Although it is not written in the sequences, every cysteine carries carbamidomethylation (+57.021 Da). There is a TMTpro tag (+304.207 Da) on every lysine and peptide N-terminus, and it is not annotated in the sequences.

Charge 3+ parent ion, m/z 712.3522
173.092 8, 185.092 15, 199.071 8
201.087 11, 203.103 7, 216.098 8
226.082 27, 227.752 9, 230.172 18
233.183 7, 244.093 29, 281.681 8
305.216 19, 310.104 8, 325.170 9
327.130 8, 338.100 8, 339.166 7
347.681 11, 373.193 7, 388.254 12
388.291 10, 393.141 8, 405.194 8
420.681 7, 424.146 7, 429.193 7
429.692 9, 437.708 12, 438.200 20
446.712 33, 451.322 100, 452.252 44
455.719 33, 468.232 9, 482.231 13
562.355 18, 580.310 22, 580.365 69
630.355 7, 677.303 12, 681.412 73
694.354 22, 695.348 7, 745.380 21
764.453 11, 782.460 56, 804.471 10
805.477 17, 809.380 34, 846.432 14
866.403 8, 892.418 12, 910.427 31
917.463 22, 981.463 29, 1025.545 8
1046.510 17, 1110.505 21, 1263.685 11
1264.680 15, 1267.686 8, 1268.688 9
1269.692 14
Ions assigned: y1+ 451.322 | y3+ 681.412 | y2+ 580.365 | y4+ 782.460 | b1+ 452.252 | b4+ 809.380 | b5+ 910.427 | internal EN 244.093 | b6+ 981.463 | internal EN-H2O 226.082 | b2+ 580.310 | b6-CH4SO+ 917.463 | b3+ 694.354 | b7+ 1110.505 | b4-CH4SO+ 745.380 | cleaved tag 305.216 | y2-H2O+ 562.355 | b7-CH4SO+ 1046.510 | internal TT-H2O 185.092 | b5-CH4SO+ 846.432 | b5-H2O+ 892.418 | internal AE 201.087 | y4-H2O+ 764.453 | y6+ 1025.545 | internal EN-CO 216.098 | internal TA 173.092 | y2-H2O++ 281.681 | internal TT 203.103 | b3-CH4SO+ 630.355
Top hit: M[Oxidation]QNDTAENETTEK, secure
PTMs: oxidation on M1
Monoisotopic mass: 2134.0345 Da
Mass error: +0.1 ppm
Matched intensity: 66%
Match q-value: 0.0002
Taxon: Homo sapiens
Neutral mass: 2134.035 Da

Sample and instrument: Source organism: Homo sapiens. Sample conditions: material: cells. The enzyme used for digestion was trypsin. Note that fragmentation was by HCD.